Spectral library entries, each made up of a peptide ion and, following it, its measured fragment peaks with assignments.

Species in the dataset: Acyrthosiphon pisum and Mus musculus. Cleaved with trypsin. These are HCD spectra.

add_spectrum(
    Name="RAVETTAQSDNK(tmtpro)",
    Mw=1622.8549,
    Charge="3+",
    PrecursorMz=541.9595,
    peak_mz=np.array([729.3884,658.3514,640.3409,701.3936,565.3627,451.3199,767.4212,388.2879,311.6689,680.3895,305.2144,456.2564,857.4469,630.3568,557.3040,539.2934,829.4521,747.3986,614.3253,320.6740,110.0712,660.3670,327.2138,200.1029,685.3618,548.3359,203.0663,356.1927,750.3949,175.1189,230.1702,663.3629,657.3677,746.4149,1059.5056,176.0488,167.0815,878.4532,461.3043,529.3090]),
    height=np.array([999,938,904,807,721,672,620,543,476,440,429,364,344,333,330,271,255,250,226,208,181,178,161,150,133,130,125,121,120,119,118,117,112,111,107,99,98,93,91,90]),
    ann=["b(7)","b(6)","b(6)-H2O","a(7)","y(2)","y(1)","y(4)","","","y(3)","intact tag","b(4)","b(8)","a(6)","b(5)","b(5)-H2O","a(8)","","","b(6)-H2O 2+","","","b(3)","AQ internal","","y(2)-NH3","SD internal","b(7)-H2O 2+","y(4)-NH3","","","y(3)-NH3","","","b(10)","","","y(5)-NH3","","a(5)"]
)
Certainty: almost certain

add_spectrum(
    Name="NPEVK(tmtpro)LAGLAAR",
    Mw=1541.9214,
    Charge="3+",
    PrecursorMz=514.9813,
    peak_mz=np.array([558.3358,487.2989,671.4197,552.3646,388.2881,601.8989,305.2145,175.1190,212.1030,227.1027,195.0765,324.1191,341.1456,379.7404,461.3045,307.0926,948.6053,666.4200,110.0713,120.0808,419.7352,1048.6730,242.1500,336.1555,199.1078,661.4205,643.4098,1047.6742,201.1233,947.5985,548.3365,210.0254,158.0924,532.3779,300.1668,615.3842,796.4521,451.3199,405.3146,306.1086]),
    height=np.array([999,935,825,723,686,522,458,435,375,358,354,324,312,303,267,229,226,223,219,200,174,173,169,168,168,163,161,155,143,132,131,126,124,123,111,108,108,106,105,104]),
    ann=["y(6)","y(5)","y(7)","y(8) 2+","","y(9) 2+","intact tag","y(1)","b(2)","PE internal","b(2)-NH3","b(3)-NH3","b(3)","","","","","y(10) 2+","","","","","LAG internal","","PE-CO internal","EVK(tmtpro) internal","EVK(tmtpro)-H2O internal","","","","","","y(1)-NH3","VK(tmtpro) internal","y(3)-NH3","","","","",""]
)
Certainty: almost certain

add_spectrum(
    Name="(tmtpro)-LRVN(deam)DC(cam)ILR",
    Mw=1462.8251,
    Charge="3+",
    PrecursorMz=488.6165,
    peak_mz=np.array([676.3446,394.7512,654.8599,175.1190,654.3600,561.3176,791.3713,632.3760,287.7036,178.0533,110.0713,346.2429,452.2645,358.7588,645.8469,532.2799,890.4410,305.2144,120.0808,557.3730,271.1765,296.7090,276.0649,112.0869,158.0924,574.8251,418.2988,702.3237,747.4037,668.8569,745.3637,451.3203,115.0866,136.0757,418.9956,116.0706,651.8515,1029.5133,518.2826,389.1488]),
    height=np.array([999,859,688,555,483,479,347,258,232,187,186,186,180,173,171,170,158,140,138,133,132,129,128,117,115,102,99,88,85,76,75,71,69,66,66,64,63,61,60,58]),
    ann=["y(5)","b(4) 2+","","y(1)","","y(4)","y(6)","","b(2) 2+","","","","b(5) 2+","","","b(6) 2+","y(7)","intact tag","","b(2)-NH3","y(2)-NH3","","DC(cam) internal","R-NH3 immonium","y(1)-NH3","","b(1)","","","","","","","","","","","y(8)-NH3","","DC(cam)I internal"]
)
Certainty: almost certain